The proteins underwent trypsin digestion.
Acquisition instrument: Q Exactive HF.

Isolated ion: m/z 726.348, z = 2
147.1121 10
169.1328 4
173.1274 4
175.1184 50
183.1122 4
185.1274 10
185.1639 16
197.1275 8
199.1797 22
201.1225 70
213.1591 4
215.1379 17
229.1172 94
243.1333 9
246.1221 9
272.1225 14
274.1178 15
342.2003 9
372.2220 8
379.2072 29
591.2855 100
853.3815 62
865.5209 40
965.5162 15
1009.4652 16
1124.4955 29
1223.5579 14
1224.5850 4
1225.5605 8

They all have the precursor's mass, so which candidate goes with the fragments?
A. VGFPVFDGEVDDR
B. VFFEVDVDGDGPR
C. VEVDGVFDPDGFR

Answer: C

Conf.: very high, 99%
Annotated peaks:
y1	175.1184
a2	201.1225
b2	229.1172
int(VDG)	272.1225
y3	379.2072
y5	591.2855
y7	853.3815
y9	1009.4652
y10	1124.4955
y11	1223.5579